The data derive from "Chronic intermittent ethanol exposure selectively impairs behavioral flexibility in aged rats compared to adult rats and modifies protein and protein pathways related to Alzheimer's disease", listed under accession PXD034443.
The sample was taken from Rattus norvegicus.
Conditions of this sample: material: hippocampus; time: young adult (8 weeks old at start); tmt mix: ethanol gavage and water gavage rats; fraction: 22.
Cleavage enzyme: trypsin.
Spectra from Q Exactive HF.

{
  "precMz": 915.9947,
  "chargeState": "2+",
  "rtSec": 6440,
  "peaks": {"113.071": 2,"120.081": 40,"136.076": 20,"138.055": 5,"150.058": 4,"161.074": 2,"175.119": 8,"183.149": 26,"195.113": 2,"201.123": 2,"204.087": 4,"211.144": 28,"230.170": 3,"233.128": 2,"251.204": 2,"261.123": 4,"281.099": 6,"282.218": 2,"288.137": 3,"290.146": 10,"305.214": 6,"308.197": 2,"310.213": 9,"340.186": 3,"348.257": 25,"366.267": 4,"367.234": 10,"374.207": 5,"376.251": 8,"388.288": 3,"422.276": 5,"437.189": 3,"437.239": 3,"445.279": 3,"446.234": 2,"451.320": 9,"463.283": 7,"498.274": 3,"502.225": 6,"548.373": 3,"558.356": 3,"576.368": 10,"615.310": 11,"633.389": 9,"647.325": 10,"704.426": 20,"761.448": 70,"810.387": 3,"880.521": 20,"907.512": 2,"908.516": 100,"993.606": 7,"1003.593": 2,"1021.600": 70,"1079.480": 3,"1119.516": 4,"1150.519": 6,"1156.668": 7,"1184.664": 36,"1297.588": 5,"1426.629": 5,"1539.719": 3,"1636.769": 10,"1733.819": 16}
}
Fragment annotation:
| m/z | ion |
|---|---|
| 150.058 | y1 |
| 281.099 | y2 |
| 437.189 | y4 |
| 647.325 | y6 |
| 810.387 | y7 |
| 376.251 | b1 |
| 463.283 | b2 |
| 576.368 | b3 |
| 633.389 | b4 |
| 704.426 | b5 |
| 761.448 | b6 |
| 908.516 | b7 |
| 1021.600 | b8 |
| 1184.664 | b9 |
| 558.356 | b3-H2O |
| 1003.593 | b8-H2O |
| 348.257 | a1 |
| 548.373 | a3 |
| 880.521 | a7 |
| 993.606 | a8 |
| 1156.668 | a9 |
| 183.149 | PL-CO internal |
| 201.123 | SI internal |
| 211.144 | PL internal |
| 233.128 | YP-CO internal |
| 261.123 | YP internal |
| 288.137 | VGM internal |
| 310.213 | PLV internal |
| 367.234 | PLVG internal |
| 374.207 | IYP internal |
| 498.274 | PLVGM internal |
| 120.081 | imm F |
| 136.076 | imm Y |
| 305.214 | intact tag |
Proposed peptide: (tmtpro)-ASIGAGFIYPLVGMM (confidence 0.99)
Chemical formula: C79[13C]7H136N16[15N]2O21S2
Calculated monoisotopic mass: 1829.9744 Da
Bonds covered: 12 of 14
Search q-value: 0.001
Source protein: Monofunctional C1-tetrahydrofolate synthase, mitochondrial (Mthfd1l, B2GUZ3)
Specificity: one end was not made by the enzyme
Order not shown by the fragments: P10-L11, V12-G13